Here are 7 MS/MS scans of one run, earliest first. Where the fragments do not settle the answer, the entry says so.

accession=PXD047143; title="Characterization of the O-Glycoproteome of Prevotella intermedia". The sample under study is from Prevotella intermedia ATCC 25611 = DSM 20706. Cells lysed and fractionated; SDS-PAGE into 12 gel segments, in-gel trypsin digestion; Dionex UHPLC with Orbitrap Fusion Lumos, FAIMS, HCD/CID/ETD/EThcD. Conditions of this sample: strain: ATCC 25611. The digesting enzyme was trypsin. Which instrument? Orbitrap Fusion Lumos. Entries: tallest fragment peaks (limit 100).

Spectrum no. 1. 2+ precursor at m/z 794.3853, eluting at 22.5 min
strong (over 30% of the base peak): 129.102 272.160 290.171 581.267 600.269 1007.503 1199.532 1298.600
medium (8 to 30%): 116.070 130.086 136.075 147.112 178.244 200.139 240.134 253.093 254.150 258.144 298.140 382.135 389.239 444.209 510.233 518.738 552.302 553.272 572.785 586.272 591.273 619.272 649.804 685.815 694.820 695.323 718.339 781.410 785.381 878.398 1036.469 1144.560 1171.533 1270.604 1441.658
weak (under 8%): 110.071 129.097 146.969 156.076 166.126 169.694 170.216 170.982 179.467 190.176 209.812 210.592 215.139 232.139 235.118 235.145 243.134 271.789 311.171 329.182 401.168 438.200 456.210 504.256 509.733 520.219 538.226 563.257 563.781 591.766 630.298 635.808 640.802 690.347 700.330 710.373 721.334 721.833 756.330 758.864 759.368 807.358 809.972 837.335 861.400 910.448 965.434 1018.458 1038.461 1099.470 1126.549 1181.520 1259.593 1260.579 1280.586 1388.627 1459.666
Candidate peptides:
#1 AKEDHPEASAYVE[Methyl]K (fairly confident, 90%)
Assignments: 110.07 (imm H) | 129.10 (y1-H2O) | 130.09 (y1-NH3) | 136.08 (imm Y) | 147.11 (y1) | 200.14 (b2) | 215.14 (VE[Methyl]-CO internal) | 235.12 (HP internal) | 240.13 (KE-H2O internal) | 243.13 (VE[Methyl] internal) | 253.09 (DH internal) | 258.14 (KE internal) | 272.16 (y2-H2O) | 290.17 (y2) | 298.14 (PEA internal) | 311.17 (b3-H2O) | 329.18 (b3) | 382.14 (EDH internal) | 389.24 (y3) | 444.21 (b4) | 456.21 (PEASA internal) | 504.26 (y9^2+) | 509.73 (b10-H2O^2+) | 510.23 (KEDH internal) | 518.74 (b10^2+) | 552.30 (y4) | 553.27 (a5) | 563.26 (b5-H2O) | 563.78 (y10-H2O^2+) | 572.79 (y10^2+) | 581.27 (b5) | 600.27 (b11^2+) | 619.27 (PEASAY internal) | 630.30 (y11^2+) | 640.80 (b12-H2O^2+) | 649.80 (b12^2+) | 685.82 (y12-H2O^2+) | 694.82 (y12^2+) | 695.32 (y12^2+ isotope) | 710.37 (y6) | 721.33 (b13^2+) | 721.83 (b13^2+ isotope) | 758.86 (y13^2+) | 759.37 (y13^2+ isotope) | 781.41 (y7) | 785.38 (precursor-H2O^2+) | 807.36 (b7) | 878.40 (b8) | 910.45 (y8) | 965.43 (b9) | 1007.50 (y9) | 1018.46 (b10-H2O) | 1036.47 (b10) | 1126.55 (y10-H2O) | 1144.56 (y10) | 1171.53 (a11) | 1181.52 (b11-H2O) | 1199.53 (b11) | 1259.59 (y11) | 1270.60 (a12) | 1280.59 (b12-H2O) | 1298.60 (b12) | 1388.63 (y12) | 1441.66 (b13)

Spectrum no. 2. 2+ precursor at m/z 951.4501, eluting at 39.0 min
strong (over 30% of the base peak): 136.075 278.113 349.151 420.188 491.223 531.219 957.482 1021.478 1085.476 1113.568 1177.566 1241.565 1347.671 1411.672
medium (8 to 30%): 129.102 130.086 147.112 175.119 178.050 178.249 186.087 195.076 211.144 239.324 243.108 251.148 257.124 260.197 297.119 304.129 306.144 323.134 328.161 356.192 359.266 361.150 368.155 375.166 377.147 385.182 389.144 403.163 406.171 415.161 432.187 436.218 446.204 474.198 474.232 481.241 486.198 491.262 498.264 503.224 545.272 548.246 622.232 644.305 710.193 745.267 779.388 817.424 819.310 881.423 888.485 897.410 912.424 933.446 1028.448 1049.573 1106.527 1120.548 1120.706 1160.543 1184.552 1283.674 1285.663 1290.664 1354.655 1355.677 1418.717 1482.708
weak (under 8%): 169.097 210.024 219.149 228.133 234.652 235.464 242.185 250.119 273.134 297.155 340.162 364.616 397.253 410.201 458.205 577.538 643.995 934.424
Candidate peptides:
#1 AAYNAGIGVGM[Oxidation]NM[Dioxidation]NMVIK (doubtful, 35%)
#2 AAYNAGIGVGMNM[Dioxidation]NM[Oxidation]VIK (doubtful, 25%)
#3 AAYNAGIGVGM[Oxidation]NMNM[Dioxidation]VIK (doubtful, 25%)
Same sequence; the site is what is uncertain.
Assignments for the first candidate: 129.10 (y1-H2O) | 130.09 (y1-NH3) | 136.08 (imm Y) | 147.11 (y1) | 228.13 (GIG internal) | 242.19 (y2-H2O) | 243.11 (NAG internal) | 260.20 (y2) | 304.13 (VGM[Oxidation] internal) | 306.14 (b3) | 349.15 (AYN internal) | 356.19 (NAGI internal) | 359.27 (y3) | 403.16 (b4-NH3) | 406.17 (YNAG internal) | 420.19 (b4) | 474.20 (b5-NH3) | 491.22 (b5) | 531.22 (b6-NH3) | 548.25 (b6) | 644.31 (b7-NH3) | 817.42 (b9) | 881.42 (y7) | 957.48 (b11-CH4SO) | 1021.48 (b11) | 1028.45 (y8) | 1085.48 (y9) | 1120.55 (y10-CH4SO) | 1177.57 (y11-CH4SO) | 1184.55 (y10) | 1241.57 (y11) | 1347.67 (y13-CH4SO) | 1354.66 (y12) | 1411.67 (y13) | 1418.72 (y14-CH4SO) | 1482.71 (y14)

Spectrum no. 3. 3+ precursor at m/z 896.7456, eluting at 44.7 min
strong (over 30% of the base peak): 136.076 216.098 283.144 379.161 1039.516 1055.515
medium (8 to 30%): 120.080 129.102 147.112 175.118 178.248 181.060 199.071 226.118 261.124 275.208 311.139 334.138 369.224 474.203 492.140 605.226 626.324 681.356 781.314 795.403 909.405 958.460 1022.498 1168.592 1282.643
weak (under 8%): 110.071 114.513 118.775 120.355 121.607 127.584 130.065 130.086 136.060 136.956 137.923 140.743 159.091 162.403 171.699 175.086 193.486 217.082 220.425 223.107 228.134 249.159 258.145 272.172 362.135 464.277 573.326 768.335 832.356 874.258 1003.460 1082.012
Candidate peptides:
#1 SQYFYIDNDM[Oxidation]INIP[Oxidation]FNYQDKK (tentative, 60%)
#2 anything else (tentative, 40%)
Assignments: 120.08 (imm F) | 129.10 (y1-H2O) | 130.09 (y1-NH3) | 136.08 (imm Y) | 147.11 (y1) | 199.07 (b2-NH3) | 216.10 (b2) | 228.13 (IN internal) | 261.12 (P[Oxidation]F internal) | 275.21 (y2) | 283.14 (YF-CO internal) | 311.14 (YF internal) | 362.14 (b3-NH3) | 379.16 (b3) | 474.20 (YFY internal) | 492.14 (DNDM[Oxidation] internal) | 681.36 (y5) | 781.31 (P[Oxidation]FNYQD internal) | 795.40 (y6) | 1055.52 (y8) | 1082.01 (y17^2+) | 1168.59 (y9) | 1282.64 (y10)

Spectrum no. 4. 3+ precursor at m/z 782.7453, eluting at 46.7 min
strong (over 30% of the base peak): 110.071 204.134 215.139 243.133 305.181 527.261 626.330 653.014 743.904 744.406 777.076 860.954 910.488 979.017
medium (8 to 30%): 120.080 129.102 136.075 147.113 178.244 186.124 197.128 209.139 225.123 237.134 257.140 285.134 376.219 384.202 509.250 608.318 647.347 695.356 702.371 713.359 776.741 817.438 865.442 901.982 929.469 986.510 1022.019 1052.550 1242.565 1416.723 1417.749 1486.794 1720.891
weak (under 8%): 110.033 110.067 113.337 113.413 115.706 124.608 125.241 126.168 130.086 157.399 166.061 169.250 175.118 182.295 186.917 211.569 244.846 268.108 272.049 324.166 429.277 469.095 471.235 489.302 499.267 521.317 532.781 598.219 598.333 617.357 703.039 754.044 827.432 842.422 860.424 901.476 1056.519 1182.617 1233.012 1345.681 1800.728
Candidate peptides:
#1 [Acetyl]-SLFHVSFPYADRPVAQIATGK (fairly confident, 85%)
#2 anything else (doubtful, 15%)
Assignments: 110.07 (imm H) | 120.08 (imm F) | 129.10 (y1-H2O) | 130.09 (y1-NH3) | 136.08 (imm Y) | 147.11 (y1) | 186.12 (y2-H2O) | 197.13 (PV internal) | 204.13 (y2) | 209.14 (HV-CO internal) | 215.14 (a2) | 225.12 (b2-H2O) | 237.13 (HV internal) | 243.13 (b2) | 257.14 (FH-CO internal) | 285.13 (FH internal) | 305.18 (y3) | 324.17 (HVS internal) | 376.22 (y4) | 384.20 (FHV internal) | 471.24 (FHVS internal) | 489.30 (y5) | 499.27 (a4) | 509.25 (b4-H2O) | 527.26 (b4) | 598.33 (a5) | 608.32 (b5-H2O) | 617.36 (y6) | 626.33 (b5) | 653.01 (y18^3+) | 695.36 (b6-H2O) | 713.36 (b6) | 743.90 (y14^2+) | 744.41 (y14^2+ isotope) | 776.74 (precursor-H2O^3+) | 777.08 (precursor-NH3^3+) | 817.44 (y15^2+) | 842.42 (b7-H2O) | 860.42 (b7) | 860.95 (y16^2+) | 865.44 (b15^2+) | 901.48 (y17-H2O^2+) | 901.98 (y17-NH3^2+) | 910.49 (y17^2+) | 929.47 (b16^2+) | 979.02 (y18^2+) | 1052.55 (y19^2+) | 1486.79 (y14) | 1720.89 (y16)

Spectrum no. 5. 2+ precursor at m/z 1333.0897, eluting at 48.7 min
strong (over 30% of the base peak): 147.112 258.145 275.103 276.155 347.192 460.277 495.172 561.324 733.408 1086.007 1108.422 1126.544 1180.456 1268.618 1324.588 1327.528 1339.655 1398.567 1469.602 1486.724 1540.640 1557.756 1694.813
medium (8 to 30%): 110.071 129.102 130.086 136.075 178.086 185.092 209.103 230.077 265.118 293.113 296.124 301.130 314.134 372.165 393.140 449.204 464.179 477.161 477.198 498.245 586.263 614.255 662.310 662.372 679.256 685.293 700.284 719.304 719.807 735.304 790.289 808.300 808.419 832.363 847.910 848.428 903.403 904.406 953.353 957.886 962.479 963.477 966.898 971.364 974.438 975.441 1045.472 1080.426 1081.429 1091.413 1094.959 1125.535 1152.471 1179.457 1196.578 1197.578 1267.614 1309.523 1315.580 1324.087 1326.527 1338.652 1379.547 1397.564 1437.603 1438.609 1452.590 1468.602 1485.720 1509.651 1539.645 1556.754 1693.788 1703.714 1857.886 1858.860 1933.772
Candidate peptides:
#1 [Carbamyl]-YSSDPSEYHAFAAAYNDATTIAEK (tentative, 55%)
#2 anything else (tentative, 45%)
Assignments: 110.07 (imm H) | 129.10 (y1-H2O) | 130.09 (y1-NH3) | 136.08 (imm Y) | 147.11 (y1) | 258.15 (y2-H2O) | 276.16 (y2) | 296.12 (PSE-H2O internal) | 314.13 (PSE internal) | 347.19 (y3) | 372.17 (YHA internal) | 393.14 (YND internal) | 460.28 (y4) | 464.18 (AYND internal) | 477.20 (PSEY internal) | 561.32 (y5) | 614.26 (PSEYH internal) | 662.37 (y6) | 685.29 (PSEYHA internal) | 733.41 (y7) | 735.30 (b13^2+) | 848.43 (y8) | 957.89 (b17-H2O^2+) | 962.48 (y9) | 966.90 (b17^2+) | 1091.41 (b9-H2O) | 1125.54 (y10) | 1180.46 (b10) | 1196.58 (y11) | 1197.58 (y11 isotope) | 1267.61 (y12) | 1268.62 (y12 isotope) | 1309.52 (b11-H2O) | 1324.09 (precursor-H2O^2+) | 1324.59 (precursor-NH3^2+) | 1327.53 (b11) | 1338.65 (y13) | 1398.57 (b12) | 1469.60 (b13) | 1485.72 (y14) | 1540.64 (b14) | 1556.75 (y15) | 1557.76 (y15 isotope) | 1703.71 (b15)

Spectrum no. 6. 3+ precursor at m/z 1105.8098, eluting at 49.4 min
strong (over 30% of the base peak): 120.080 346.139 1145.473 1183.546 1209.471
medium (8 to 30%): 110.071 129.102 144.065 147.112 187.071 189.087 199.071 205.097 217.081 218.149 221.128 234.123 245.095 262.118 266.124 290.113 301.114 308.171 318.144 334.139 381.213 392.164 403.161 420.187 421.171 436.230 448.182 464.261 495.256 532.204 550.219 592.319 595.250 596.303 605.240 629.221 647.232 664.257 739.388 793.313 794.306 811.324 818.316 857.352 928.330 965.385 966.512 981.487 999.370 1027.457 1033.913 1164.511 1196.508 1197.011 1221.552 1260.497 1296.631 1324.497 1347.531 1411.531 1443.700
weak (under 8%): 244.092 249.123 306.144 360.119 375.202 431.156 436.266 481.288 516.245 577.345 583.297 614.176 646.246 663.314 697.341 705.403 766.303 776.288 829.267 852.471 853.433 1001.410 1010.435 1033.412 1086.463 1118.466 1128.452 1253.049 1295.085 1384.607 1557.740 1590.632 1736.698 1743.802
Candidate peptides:
#1 DTFGENFIGVGIHQFNQSDPM[Oxidation]FC[Cysteinyl]TNYAK (fairly confident, 85%)
#2 DTFGENFIGVGIHQFNQSDP[Oxidation]MFC[Cysteinyl]TNYAK (doubtful, 5%)
Same sequence; the site is what is uncertain.
Assignments for the first candidate: 110.07 (imm H) | 120.08 (imm F) | 129.10 (y1-H2O) | 147.11 (y1) | 187.07 (GE internal) | 189.09 (a2) | 199.07 (b2-H2O) | 205.10 (FG internal) | 217.08 (b2) | 218.15 (y2) | 221.13 (TF-CO internal) | 234.12 (NF-CO internal) | 244.09 (EN internal) | 245.10 (PM[Oxidation] internal) | 249.12 (TF internal) | 262.12 (NF internal) | 266.12 (HQ internal) | 301.11 (GEN internal) | 306.14 (TFG internal) | 308.17 (GIH internal) | 334.14 (FGE internal) | 346.14 (b3-H2O) | 360.12 (DPM[Oxidation] internal) | 375.20 (NFI internal) | 381.21 (y3) | 392.16 (PM[Oxidation]F internal) | 403.16 (b4-H2O) | 421.17 (b4) | 436.23 (GIHQ internal) | 448.18 (FGEN internal) | 495.26 (y4) | 532.20 (b5-H2O) | 550.22 (b5) | 596.30 (y5) | 605.24 (y9^2+) | 614.18 (PM[Oxidation]FC[Cysteinyl] internal) | 646.25 (b6-H2O) | 647.23 (b6-NH3) | 664.26 (b6) | 793.31 (b7-H2O) | 794.31 (b7-NH3) | 811.32 (b7) | 818.32 (y6) | 829.27 (PM[Oxidation]FC[Cysteinyl]TN internal) | 965.39 (y7) | 1001.41 (y16-CH4SO^2+) | 1033.41 (y16^2+) | 1033.91 (y16^2+ isotope) | 1086.46 (y18-CH4SO^2+) | 1118.47 (y18^2+) | 1145.47 (y9-CH4SO) | 1164.51 (y20-CH4SO^2+) | 1196.51 (y20^2+) | 1197.01 (y20^2+ isotope) | 1209.47 (y9) | 1253.05 (y21^2+) | 1260.50 (y10-CH4SO) | 1324.50 (y10) | 1347.53 (y11-CH4SO) | 1411.53 (y11) | 1736.70 (y14-CH4SO)

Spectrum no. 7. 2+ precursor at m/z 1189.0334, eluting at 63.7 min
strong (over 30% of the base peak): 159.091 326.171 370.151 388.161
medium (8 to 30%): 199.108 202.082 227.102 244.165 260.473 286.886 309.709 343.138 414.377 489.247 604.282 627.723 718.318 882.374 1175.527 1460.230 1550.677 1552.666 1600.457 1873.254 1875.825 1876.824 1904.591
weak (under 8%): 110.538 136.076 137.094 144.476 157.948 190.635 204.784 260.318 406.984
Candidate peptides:
#1 NSWLPEVFNDFFYNN[Deamidated]NMPK (fairly confident, 85%)
#2 anything else (doubtful, 15%)
Assignments: 136.08 (imm Y) | 159.09 (imm W) | 199.11 (PE-CO internal) | 202.08 (b2) | 227.10 (PE internal) | 244.17 (y2) | 326.17 (PEV internal) | 370.15 (b3-H2O) | 388.16 (b3) | 489.25 (y4) | 604.28 (y5) | 718.32 (y6) | 1175.53 (y9) | 1876.82 (y15)